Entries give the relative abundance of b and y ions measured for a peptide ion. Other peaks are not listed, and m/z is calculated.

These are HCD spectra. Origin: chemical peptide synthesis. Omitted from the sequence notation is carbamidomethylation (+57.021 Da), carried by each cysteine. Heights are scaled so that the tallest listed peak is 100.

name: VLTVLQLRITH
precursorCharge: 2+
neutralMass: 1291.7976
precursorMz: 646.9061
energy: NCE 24
masses: [156.0768,213.1598,257.1244,314.2074,370.2085,413.2758,440.7718,462.3055,490.3060,518.8475,540.8298,569.3713,597.3719,639.3937,654.4185,767.4523,880.5363,923.6036,979.6047,1036.6877,1080.6523,1137.7354,1193.7365]
heights: [73,37,28,33,10,18,7,2,19,2,100,4,29,35,8,50,54,9,20,19,39,44,1]
annotation: ["y1","b2","y2","b3","y3","b4","y7^2","b8^2","y8^2","b9^2","y9^2","b10^2","y10^2","y5","b6","y6","y7","b8","y8","b9","y9","b10","y10"]

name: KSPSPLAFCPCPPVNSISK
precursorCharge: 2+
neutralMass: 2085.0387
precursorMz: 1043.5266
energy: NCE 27
masses: [548.3038,828.4614,841.4778,843.9207,935.9631,979.4791,1001.5084,1098.5612,1245.5754,1258.5918,1405.6603,1538.7494,1686.8342,1852.9084]
heights: [27,32,69,41,100,71,33,90,27,42,45,26,38,26]
annotation: ["y5","b8","y8","y15^2","y17^2","y18^2","y9","y10","b11","y11","y12","b14","y15","b17"]

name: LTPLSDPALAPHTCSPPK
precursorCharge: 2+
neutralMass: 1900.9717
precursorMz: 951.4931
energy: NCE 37
masses: [244.1656,341.2183,588.2810,638.3293,689.3287,826.3876,923.4404,994.4775,1178.5986,1275.6514,1477.7104]
heights: [10,55,7,7,10,21,100,29,9,50,8]
annotation: ["y2","y3","y5","y12^2","y6","y7","y8","y9","y11","y12","y14"]

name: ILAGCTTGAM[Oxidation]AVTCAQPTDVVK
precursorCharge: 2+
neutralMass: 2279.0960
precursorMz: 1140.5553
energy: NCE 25
masses: [147.1128,227.1754,246.1812,460.2766,515.2646,616.3123,658.3770,717.3600,786.4356,845.4186,857.4727,991.9526,992.4540,1017.5034,1027.4712,1063.4911,1118.5510,1162.5594,1217.6195,1263.6072,1288.6566,1435.6920,1563.7505,1622.7335]
heights: [3,5,13,5,4,5,100,8,21,7,12,7,25,17,32,13,75,27,24,5,34,26,34,31]
annotation: ["y1","b2","y2","y4","b5","b6","y6","b7","y7","b9","y8","y19^2","b10","y9","y20^2","b11","y10","b12","y11","b13","y12","y13","y15","b16"]